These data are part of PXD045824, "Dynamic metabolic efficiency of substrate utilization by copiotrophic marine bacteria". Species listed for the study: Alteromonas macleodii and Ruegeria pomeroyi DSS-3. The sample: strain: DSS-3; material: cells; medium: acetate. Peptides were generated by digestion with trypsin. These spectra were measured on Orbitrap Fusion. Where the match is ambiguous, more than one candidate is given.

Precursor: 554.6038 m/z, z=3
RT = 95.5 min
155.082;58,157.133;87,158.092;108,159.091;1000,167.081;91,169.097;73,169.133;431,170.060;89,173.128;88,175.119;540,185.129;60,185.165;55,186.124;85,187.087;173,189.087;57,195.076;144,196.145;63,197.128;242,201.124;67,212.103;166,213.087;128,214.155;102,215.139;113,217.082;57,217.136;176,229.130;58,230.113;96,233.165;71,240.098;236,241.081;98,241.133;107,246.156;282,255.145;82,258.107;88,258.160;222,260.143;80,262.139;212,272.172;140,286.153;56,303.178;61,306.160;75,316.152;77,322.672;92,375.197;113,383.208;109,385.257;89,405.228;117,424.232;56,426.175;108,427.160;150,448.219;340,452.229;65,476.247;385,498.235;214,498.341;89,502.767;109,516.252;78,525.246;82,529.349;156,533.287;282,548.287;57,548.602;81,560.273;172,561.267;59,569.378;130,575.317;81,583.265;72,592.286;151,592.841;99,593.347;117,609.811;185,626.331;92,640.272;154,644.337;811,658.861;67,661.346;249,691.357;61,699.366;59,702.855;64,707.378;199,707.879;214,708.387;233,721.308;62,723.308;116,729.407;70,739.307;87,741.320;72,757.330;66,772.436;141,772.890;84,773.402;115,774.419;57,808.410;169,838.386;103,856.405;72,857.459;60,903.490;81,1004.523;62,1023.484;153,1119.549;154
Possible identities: {"QEWVDTMKPVWDK": 0.99}
Mass error: -1.4 ppm | Share of listed intensity explained: 36% | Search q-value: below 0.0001 | Organism: Ruegeria pomeroyi | Neutral mass: 1660.790 Da | Stretches of unproven order: Q1-E2, P9-V10, D12-K13
Matched peaks: 159.091 imm(W), 230.113 a2, 240.098 b2-H2O, 241.081 b2-NH3, 258.107 b2, 262.139 y2, 316.152 int. VDT, 322.672 y5^2, 383.208 int. PVW, 426.175 b3-H2O, 427.160 b3-NH3, 448.219 y3, 498.235 int. PVWD, 502.767 y8^2, 525.246 b4-H2O, 548.602 precursor-H2O^3, 560.273 y9^2, 609.811 y10^2, 626.331 y5-H2O, 640.272 b5-H2O, 644.337 y5, 702.855 y11^2, 741.320 b6-H2O, 772.436 y6, 903.490 y7, 1004.523 y8, 1119.549 y9
Apparently also in the isolation window: SLNHMSSVFQQVMR (3+), giving 175.119 y1, 201.124 b2, 306.160 y2, 405.228 y3, 533.287 y4, 583.265 b5, 661.346 y5, 757.330 b7, 808.410 y6